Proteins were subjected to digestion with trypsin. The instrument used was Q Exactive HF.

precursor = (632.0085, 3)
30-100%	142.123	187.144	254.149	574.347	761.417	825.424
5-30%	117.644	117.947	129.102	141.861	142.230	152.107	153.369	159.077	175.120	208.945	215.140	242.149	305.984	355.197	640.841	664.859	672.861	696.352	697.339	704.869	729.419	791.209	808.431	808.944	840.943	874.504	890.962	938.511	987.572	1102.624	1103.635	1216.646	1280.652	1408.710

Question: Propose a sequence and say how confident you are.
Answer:
- LTGTIQNDILKEFM[Oxidation]VR (99%)

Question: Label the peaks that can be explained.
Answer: y(1) (175.120), y(5) (697.339), y(6) (825.424), y(7) (938.511), y(10) (1280.652), y(10)²⁺ (640.841), y(11) (1408.710), y(11)²⁺ (704.869), y(12)²⁺ (761.417), y(15)²⁺ (890.962), b(2) (215.140), y(9)-CH4SO (1102.624), y(11)-NH3²⁺ (696.352), b(3)-H2O (254.149), b(4)-H2O (355.197), a(2) (187.144), int. TG (159.077), int. IQ (242.149), y(9)-CH4SO iso1 (1103.635)

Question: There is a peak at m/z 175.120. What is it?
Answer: The ion at m/z 175.120 is y(1), corresponding to the last residue (R), charge 1+.